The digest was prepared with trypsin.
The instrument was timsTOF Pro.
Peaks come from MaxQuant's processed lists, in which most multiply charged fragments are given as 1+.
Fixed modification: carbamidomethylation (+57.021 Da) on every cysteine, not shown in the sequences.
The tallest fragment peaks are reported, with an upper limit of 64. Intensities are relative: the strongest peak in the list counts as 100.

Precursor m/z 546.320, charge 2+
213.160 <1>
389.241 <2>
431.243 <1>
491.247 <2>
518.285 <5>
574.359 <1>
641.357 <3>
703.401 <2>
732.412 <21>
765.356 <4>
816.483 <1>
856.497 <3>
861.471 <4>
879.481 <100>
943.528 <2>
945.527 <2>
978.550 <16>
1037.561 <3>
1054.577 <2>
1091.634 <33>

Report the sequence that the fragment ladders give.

The precursor appears at m/z 546.320 with charge 2+; its neutral mass is 1090.625 Da.

y series read C-terminus first; origin at water plus a proton (19.018):
y? 389.241: +370.223 = an unassigned stretch
y? 518.285: +129.044 = E
y? 732.412: +214.127 = a gap consistent with L/I + T
y? 879.481: +147.069 = F
y? 978.550: +99.069 = V
Last y ion to whole peptide (MH+): 113.08 = L/I

Starting from a proton (1.007), the b series reads from the N-terminus:
b2 213.160: +212.153 = a gap consistent with L/I + V
b? 574.359: +361.199 = an unassigned stretch
b? 703.401: +129.042 = E
b? 816.483: +113.082 = L/I
b? 945.527: +129.044 = E
Step from the last b ion to MH+ less water: 128.10 = K

What the steps support is LVF<gap 214.127>ELEK; they leave the rest open. L = Leu or Ile.

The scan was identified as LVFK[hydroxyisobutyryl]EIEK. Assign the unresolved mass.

214.127 Da is K[hydroxyisobutyryl], whose residues add up to 214.132.
Its calculated mass is 1090.627 Da, and the precursor gives 1090.625.

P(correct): 0.90
Peak assignments:
y6: 879.481
precursor: 1091.634
y5: 732.412
y7: 978.550
y4: 518.285
y6-H2O: 861.471
b5: 703.401
b7: 945.527
int FK[hydroxyisobutyryl]E: 491.247
y3: 389.241
y6-H2O++: 431.243
b6: 816.483
b4: 574.359
b2: 213.160